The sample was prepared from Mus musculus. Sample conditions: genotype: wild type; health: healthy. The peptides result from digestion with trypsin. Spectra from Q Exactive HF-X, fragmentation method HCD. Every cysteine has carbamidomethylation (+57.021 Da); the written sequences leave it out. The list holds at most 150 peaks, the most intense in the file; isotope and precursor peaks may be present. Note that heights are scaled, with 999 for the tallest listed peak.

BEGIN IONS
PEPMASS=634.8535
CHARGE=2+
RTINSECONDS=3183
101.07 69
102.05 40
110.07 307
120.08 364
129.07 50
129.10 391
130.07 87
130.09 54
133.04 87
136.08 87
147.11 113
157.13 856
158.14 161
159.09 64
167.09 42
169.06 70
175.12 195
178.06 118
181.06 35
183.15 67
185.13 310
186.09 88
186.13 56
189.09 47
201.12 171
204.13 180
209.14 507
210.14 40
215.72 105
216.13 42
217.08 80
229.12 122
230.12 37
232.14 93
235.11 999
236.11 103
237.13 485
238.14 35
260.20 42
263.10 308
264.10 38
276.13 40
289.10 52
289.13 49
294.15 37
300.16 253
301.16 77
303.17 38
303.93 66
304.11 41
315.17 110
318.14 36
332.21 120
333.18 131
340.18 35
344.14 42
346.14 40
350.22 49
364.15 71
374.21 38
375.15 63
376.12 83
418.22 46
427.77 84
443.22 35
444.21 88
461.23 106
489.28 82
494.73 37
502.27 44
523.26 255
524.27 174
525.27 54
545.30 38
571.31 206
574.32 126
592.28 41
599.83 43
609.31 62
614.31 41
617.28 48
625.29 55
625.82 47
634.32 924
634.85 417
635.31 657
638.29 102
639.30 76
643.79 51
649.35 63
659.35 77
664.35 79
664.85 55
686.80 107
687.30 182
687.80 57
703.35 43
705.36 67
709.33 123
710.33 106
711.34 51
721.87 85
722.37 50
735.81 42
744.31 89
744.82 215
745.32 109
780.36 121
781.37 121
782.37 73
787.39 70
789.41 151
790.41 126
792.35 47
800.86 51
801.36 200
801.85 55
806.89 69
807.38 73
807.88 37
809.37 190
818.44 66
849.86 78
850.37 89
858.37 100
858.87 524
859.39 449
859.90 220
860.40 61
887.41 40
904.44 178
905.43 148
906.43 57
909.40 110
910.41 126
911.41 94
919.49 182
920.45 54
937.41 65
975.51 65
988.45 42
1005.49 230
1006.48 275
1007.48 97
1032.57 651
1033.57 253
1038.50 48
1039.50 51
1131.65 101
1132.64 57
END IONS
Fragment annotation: 101.07 is imm. Q | 110.07 is imm. H | 175.12 is y1 | 209.14 is a2 | 210.14 is a2 13C | 237.13 is b2 | 238.14 is b2 13C | 332.21 is b3-18 | 350.22 is b3 | 489.28 is y4 | 634.85 is precursor^2 | 705.36 is y6 | 818.44 is y7 | 919.49 is y8 | 1032.57 is y9 | 1033.57 is y9 13C | 1131.65 is y10 | 1132.64 is y10 13C
ID: HVLTLTDQVSR (confident, 99%)
Modifications: none | Chemical formula: C54H93N17O18 | Calculated mass: 1267.6884 Da | Precursor mass error: +3.1 ppm | Explained intensity: 18% | Bond coverage: 7 of 10 | Protein: Integrin beta-3 (Itgb3, O54890) | Location: 217-227 | Measured neutral mass: 1267.692 Da | Stretches of unproven order: T6-D7, Q8-S10
Probable co-eluting peptide: ALDLDSSCKEAADGYQR, charge 3, m/z 633.62; its peaks: 185.13 is b2 | 300.16 is b3 | 523.26 is y4 | 638.29 is y5 | 709.33 is y6 | 780.36 is y7 | 909.40 is y8